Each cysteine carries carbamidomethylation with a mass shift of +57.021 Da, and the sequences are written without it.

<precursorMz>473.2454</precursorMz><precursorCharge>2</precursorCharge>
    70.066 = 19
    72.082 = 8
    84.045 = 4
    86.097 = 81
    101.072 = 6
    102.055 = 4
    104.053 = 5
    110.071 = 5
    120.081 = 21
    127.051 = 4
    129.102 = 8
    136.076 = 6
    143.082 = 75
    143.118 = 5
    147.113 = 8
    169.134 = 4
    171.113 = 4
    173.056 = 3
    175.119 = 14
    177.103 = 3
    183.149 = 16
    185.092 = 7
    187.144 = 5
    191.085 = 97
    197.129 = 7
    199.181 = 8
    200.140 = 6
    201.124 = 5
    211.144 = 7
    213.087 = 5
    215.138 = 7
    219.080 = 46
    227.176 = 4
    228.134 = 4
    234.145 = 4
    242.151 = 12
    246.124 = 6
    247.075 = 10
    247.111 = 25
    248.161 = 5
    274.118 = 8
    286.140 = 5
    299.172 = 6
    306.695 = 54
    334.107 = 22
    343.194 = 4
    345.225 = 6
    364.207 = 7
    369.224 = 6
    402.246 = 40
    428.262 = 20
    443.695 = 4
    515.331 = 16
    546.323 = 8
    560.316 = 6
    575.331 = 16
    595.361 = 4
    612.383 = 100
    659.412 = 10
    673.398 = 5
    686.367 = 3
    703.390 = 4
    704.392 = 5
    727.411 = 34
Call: SMDPLGGLR [very high, 99%]
Mods: none
Theoretical neutral mass: 944.4750 Da
Mass error: +1.4 ppm
Intensity explained: 62%
Bonds covered: 6 of 8
From protein: Moesin/ezrin/radixin homolog 1 (PSYICH_LOCUS12471, A0A9P0D1A4)
Location: 363-371
Residues whose order the peaks leave open: S1-M2, G7-L8
Assignments: [(70.066, "imm. P"), (86.097, "imm. L/I"), (104.053, "imm. M"), (143.118, "int LG-CO"), (171.113, "int LG"), (175.119, "y1"), (183.149, "int PL-CO"), (185.092, "int DP-CO"), (191.085, "a2"), (211.144, "int PL"), (213.087, "int DP"), (219.080, "b2"), (228.134, "int LGG"), (247.075, "int MD"), (306.695, "y6^2"), (334.107, "b3"), (345.225, "y3"), (364.207, "y7^2"), (402.246, "y4"), (515.331, "y5"), (595.361, "y6-NH3"), (612.383, "y6"), (727.411, "y7")]

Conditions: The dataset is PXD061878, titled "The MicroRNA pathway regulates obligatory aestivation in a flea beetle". Source species: Psylliodes chrysocephalus. Experimental condition: material: whole body, adult females (pool of 4). The protease here was trypsin. MS/MS on Q Exactive, fragmentation by HCD.